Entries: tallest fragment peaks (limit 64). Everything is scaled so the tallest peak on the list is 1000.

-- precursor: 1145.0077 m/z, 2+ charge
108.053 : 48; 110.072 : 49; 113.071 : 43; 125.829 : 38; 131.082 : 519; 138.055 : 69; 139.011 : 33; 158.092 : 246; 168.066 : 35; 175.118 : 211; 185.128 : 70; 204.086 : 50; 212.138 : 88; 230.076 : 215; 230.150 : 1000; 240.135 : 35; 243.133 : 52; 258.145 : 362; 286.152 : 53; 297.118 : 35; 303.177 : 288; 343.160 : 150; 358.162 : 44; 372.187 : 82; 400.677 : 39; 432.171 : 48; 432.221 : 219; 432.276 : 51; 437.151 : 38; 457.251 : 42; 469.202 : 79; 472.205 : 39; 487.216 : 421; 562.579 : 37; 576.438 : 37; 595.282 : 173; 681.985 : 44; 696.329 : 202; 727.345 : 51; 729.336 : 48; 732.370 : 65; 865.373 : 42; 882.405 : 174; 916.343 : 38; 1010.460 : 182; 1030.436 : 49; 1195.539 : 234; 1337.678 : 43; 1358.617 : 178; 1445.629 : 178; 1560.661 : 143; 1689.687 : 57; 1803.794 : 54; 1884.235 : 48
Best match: (+57.02)-TVNDLEDSYGQQWTYEQR - fair
Identified fragments: 230.150 = a2 | 131.082 = a1 | 487.216 = b4 | 258.145 = b2 | 303.177 = y2 | 158.092 = y1-NH3 | 1195.539 = y9 | 432.221 = y3 | 230.076 = internal ND | 175.118 = y1 | 696.329 = y5 | 1010.460 = y7 | 1445.629 = y11 | 1358.617 = y10 | 882.405 = y6 | 595.282 = y4 | 343.160 = internal NDL | 1560.661 = y12 | 372.187 = b3 | 469.202 = b4-H2O | 1689.687 = y13 | 286.152 = y2-NH3 | 243.133 = internal LE | 729.336 = b6 | 358.162 = internal DLE | 865.373 = y6-NH3 | 472.205 = internal NDLE | 240.135 = b2-H2O

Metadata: The sample was taken from Mus musculus. Conditions of this sample: strain: C57BL/6J; material: hippocampus; time: 7 days after status epilepticus induction. For digestion, trypsin was used. Instrument = Q Exactive.